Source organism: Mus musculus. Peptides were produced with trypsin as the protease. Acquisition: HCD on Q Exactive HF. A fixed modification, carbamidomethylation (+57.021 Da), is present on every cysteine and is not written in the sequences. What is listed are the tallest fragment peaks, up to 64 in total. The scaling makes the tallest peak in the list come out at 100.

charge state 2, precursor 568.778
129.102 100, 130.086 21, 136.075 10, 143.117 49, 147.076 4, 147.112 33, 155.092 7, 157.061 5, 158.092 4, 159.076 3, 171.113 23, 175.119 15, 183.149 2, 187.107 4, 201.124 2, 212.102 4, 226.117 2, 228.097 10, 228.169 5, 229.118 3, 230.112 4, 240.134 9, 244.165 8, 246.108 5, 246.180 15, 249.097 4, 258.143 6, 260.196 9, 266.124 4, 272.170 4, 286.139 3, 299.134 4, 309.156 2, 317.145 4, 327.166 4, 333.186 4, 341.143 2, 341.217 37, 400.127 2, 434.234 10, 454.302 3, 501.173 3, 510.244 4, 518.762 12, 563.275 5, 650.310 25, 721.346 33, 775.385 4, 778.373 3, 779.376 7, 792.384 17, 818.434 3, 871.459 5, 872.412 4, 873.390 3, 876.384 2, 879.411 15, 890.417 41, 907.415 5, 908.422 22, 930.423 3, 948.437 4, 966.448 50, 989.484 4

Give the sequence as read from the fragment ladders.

Precursor record: m/z 568.778 | charge 2+ | neutral mass 1135.541 Da.

y series | from C-terminus | start H2O + H+ (19.018):
y1 175.119: +156.101 = R
y3 333.186: +158.067 = maybe A + S, or G + T; order not shown
y4 434.234: +101.048 = T
y5 563.275: +129.041 = E
y6 650.310: +87.035 = S
y7 721.346: +71.036 = A
y8 792.384: +71.038 = A
y9 879.411: +87.027 = S
y10 966.448: +87.037 = S
Whole peptide (MH+) minus the last y ion: 170.10 = maybe A + V, or G + L/I; order not shown

b series, N-terminal residue first, counted from a proton (1.007):
b2 171.113: +170.106 = maybe A + V, or G + L/I; order not shown
b3 258.143: +87.030 = S

These steps get as far as [170.106 Da]SSAASET[158.067 Da]R, leaving the gaps open.

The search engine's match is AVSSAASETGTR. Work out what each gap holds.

170.106 Da is AV, whose residues add up to 170.106.
158.067 Da is GT, whose residues add up to 158.069.
Total: 1135.547 Da calculated, 1135.541 Da from the precursor.

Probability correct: 0.99
Explained peaks: 175.119 y1, 333.186 y3, 434.234 y4, 563.275 y5, 650.310 y6, 721.346 y7, 792.384 y8, 879.411 y9, 966.448 y10, 171.113 b2, 258.143 b3, 158.092 y1-NH3, 317.145 y6-NH3^2, 948.437 y10-H2O, 240.134 b3-H2O, 327.166 b4-H2O, 143.117 a2, 212.102 internal-SAA-H2O, 228.097 internal-SSA-H2O, 230.112 internal-SAA, 246.108 internal-SSA